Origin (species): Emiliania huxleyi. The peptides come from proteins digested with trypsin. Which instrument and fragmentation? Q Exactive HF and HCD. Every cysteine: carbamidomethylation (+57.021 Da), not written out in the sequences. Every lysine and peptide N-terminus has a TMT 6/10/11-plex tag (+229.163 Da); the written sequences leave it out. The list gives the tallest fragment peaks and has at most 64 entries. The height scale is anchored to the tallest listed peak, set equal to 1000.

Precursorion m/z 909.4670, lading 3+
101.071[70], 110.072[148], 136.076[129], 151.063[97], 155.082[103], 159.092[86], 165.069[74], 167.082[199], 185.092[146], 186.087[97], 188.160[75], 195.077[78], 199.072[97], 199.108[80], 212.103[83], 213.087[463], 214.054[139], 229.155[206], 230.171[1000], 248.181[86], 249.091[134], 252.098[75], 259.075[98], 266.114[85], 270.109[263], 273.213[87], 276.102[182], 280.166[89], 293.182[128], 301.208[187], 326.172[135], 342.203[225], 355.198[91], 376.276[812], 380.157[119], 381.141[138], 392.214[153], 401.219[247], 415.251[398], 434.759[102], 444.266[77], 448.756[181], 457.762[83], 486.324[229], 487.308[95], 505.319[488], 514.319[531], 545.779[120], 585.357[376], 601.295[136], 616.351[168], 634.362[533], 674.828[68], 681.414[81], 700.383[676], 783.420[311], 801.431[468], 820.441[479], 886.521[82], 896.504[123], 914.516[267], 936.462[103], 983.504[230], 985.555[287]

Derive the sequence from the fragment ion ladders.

Precursor (3+) at m/z 909.4670: neutral mass 2725.379 Da.

Take water plus a proton (19.018) as the start and read the y series from the C-terminus:
y1 376.276: +357.258 = K(+229.16)
y2 505.319: +129.043 = E
y3 634.362: +129.043 = E
y4 820.441: +186.079 = W
y5 983.504: +163.063 = Y
Step from the final y ion to the whole peptide (MH+): 1742.88 = residues left unassigned

b fragments, read from the N-terminus, starting with one proton (1.007):
b1 301.208: +300.201 = A with the terminal +229.16
b2 415.251: +114.043 = N
b3 514.319: +99.068 = V
b4 585.357: +71.038 = A
b5 700.383: +115.026 = D
b6 801.431: +101.048 = T
b7 914.516: +113.085 = L/I
b8 985.555: +71.039 = A

Joining the ladders at b 985.555 and y 983.504: 758.33 = residues left unassigned

These steps get as far as ANVADTLA[gap 758.33]YWEEK, leaving the gaps open. Leu and Ile weigh the same, so both are written L.

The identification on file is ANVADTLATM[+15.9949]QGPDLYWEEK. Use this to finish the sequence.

TM[+15.9949]QGPDL weighs 758.327, for the gap of 758.33.
Total: 2725.367 Da calculated, 2725.379 Da from the precursor.

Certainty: very high, 98%
Matched peaks: 101.071 -> imm. Q; 136.076 -> imm. Y; 155.082 -> int. GP; 159.092 -> imm. W; 185.092 -> int. PD-28; 186.087 -> int. QG; 213.087 -> int. PD; 230.171 -> cleaved tag; 249.091 -> int. TM[+15.9949]; 270.109 -> int. GPD; 273.213 -> a(1); 276.102 -> int. M[+15.9949]Q; 301.208 -> b(1); 326.172 -> int. PDL; 376.276 -> y(1); 415.251 -> b(2); 486.324 -> a(3); 487.308 -> y(2)-18; 505.319 -> y(2); 514.319 -> b(3); 585.357 -> b(4); 616.351 -> y(3)-18; 634.362 -> y(3); 700.383 -> b(5); 783.420 -> b(6)-18; 801.431 -> b(6); 820.441 -> y(4); 886.521 -> a(7); 896.504 -> b(7)-18; 914.516 -> b(7); 983.504 -> y(5); 985.555 -> b(8)